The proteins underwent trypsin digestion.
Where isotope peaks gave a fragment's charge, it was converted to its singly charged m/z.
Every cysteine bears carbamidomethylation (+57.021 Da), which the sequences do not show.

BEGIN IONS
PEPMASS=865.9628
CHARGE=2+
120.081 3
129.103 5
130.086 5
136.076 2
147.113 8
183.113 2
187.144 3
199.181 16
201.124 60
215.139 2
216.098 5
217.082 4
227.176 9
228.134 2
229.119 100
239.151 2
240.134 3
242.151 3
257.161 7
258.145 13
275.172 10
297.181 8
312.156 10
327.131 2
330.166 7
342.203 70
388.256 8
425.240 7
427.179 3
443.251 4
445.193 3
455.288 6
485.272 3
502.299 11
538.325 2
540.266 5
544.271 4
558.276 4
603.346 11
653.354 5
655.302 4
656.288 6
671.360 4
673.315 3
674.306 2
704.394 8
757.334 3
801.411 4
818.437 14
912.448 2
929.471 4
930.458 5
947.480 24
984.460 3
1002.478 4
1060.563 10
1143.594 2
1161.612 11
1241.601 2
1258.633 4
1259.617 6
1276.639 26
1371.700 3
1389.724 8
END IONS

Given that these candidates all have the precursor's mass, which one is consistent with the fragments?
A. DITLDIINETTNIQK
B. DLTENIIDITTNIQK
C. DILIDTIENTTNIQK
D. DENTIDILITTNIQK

DILIDTIENTTNIQK, option C.

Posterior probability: 0.99
Marked peaks:
* 147.11 = y1
* 275.17 = y2
* 388.26 = y3
* 502.30 = y4
* 603.35 = y5
* 704.39 = y6
* 818.44 = y7
* 947.48 = y8
* 1060.56 = y9
* 1161.61 = y10
* 1276.64 = y11
* 1389.72 = y12
* 229.12 = b2
* 342.20 = b3
* 455.29 = b4
* 671.36 = b6
* 129.10 = y1-H2O
* 130.09 = y1-NH3
* 257.16 = y2-H2O
* 258.15 = y2-NH3
* 485.27 = y4-NH3
* 801.41 = y7-NH3
* 929.47 = y8-H2O
* 930.46 = y8-NH3
* 1143.59 = y10-H2O
* 1258.63 = y11-H2O
* 1259.62 = y11-NH3
* 1371.70 = y12-H2O
* 653.35 = b6-H2O
* 201.12 = a2
* 187.14 = int TI-CO
* 199.18 = int IL-CO
* 215.14 = int TI
* 216.10 = int NT
* 217.08 = int DT
* 227.18 = int IL
* 228.13 = int NI
* 242.15 = int IQ
* 312.16 = int IDT-H2O
* 330.17 = int IDT
* 443.25 = int LIDT